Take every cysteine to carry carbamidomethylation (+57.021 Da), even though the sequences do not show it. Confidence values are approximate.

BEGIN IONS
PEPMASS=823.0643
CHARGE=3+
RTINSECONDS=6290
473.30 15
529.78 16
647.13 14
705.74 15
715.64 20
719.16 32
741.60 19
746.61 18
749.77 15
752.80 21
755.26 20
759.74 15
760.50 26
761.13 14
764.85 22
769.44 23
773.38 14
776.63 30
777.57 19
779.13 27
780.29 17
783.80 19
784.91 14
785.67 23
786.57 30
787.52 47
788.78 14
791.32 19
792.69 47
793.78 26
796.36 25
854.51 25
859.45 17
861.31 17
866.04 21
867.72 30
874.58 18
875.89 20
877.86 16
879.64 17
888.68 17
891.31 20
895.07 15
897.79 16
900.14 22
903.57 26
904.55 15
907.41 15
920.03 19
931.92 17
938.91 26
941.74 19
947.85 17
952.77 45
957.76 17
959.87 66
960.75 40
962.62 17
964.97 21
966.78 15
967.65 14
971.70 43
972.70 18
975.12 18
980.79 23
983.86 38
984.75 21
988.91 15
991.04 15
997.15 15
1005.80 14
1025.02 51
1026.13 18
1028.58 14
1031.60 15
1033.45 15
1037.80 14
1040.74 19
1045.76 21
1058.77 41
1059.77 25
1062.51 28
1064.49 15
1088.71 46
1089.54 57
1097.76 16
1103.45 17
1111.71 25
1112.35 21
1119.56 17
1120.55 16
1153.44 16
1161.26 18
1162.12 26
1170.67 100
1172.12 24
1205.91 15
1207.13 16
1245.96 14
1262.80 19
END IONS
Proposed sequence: KYSFECTDGSSFVDEIEKVVK
ID confidence: 90%
Modifications: only the fixed ones
Monoisotopic mass: 2466.1625 Da
Explained intensity: 22%
Cleavages seen: 10 of 20
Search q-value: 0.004
Measured neutral mass: 2466.171 Da
Order not shown by the fragments: K1-F4, C6-T7, G9-S10, D14-E15, I16-V19, V20-K21
Fragment assignments: 647.13: y11++, 705.74: b12++, 715.64: y6, 719.16: y13++, 755.26: b13++, 776.63: y14++, 907.41: y16++, 959.87: y8, 960.75: y8 isotope, 971.70: y17++, 1031.60: b8, 1058.77: y9, 1059.77: y9 isotope, 1088.71: b9 or y19++, 1111.71: b19++, 1161.26: b20++ or y20-H2O++, 1205.91: y10, 1262.80: b11

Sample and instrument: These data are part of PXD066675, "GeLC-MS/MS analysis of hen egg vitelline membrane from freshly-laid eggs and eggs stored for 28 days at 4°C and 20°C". Biological source: Gallus gallus. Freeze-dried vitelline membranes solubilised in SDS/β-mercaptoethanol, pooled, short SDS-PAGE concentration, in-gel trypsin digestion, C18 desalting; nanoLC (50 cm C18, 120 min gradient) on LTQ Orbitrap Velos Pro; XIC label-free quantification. Experimental condition: strain: Lohmann Tradition laying hens; material: egg vitelline membrane; time: 28 days storage; treatment: storage at 20 °C. Proteolysis was carried out with trypsin. MS used: LTQ Orbitrap Velos. Fragment masses are of low resolution, good to about 0.5 m/z.